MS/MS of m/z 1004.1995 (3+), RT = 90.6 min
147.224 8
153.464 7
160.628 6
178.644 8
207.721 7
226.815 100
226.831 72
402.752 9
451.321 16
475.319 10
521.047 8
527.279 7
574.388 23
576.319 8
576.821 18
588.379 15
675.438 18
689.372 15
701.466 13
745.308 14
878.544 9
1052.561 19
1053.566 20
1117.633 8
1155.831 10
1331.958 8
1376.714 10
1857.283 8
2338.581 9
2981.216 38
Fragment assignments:
451.32,y1 +K(tmtpro)
588.38,y2 +H
701.47,y3 +I
1117.63,y7
475.32,b2 +(tmtpro)-GI
574.39,b3 +V
675.44,b4 +T
1052.56,b7 +FDD
1053.57,b7+i
Matches:
* (tmtpro)-GIVTFDDVATAIQEEATEDIHK(tmtpro), 90%
Modified residues: a TMTpro tag on the N-terminus and a TMTpro tag on K22; Formula: C120[13C]14H214N28[15N]4O45; Precursor mass error: -0.8 ppm; Explained intensity: 27%; Bond coverage: 8 of 21; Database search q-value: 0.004; Protein: Magnesium transporter MgtE (mgtE, Q6MK67); Order not shown by the fragments: G1-I2, F5-D7, V8-E15, A16-D19

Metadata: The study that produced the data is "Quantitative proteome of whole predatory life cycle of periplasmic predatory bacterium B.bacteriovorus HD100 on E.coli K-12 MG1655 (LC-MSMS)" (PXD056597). The origin of the sample is Bdellovibrio bacteriovorus HD100. Experimental condition: strain: HD100 and K-12 MG1655; material: cell pellet; genotype: wild type; medium: Ca/HEPES buffer. The proteins were cleaved with trypsin. For these measurements the instrument was Orbitrap Fusion Lumos.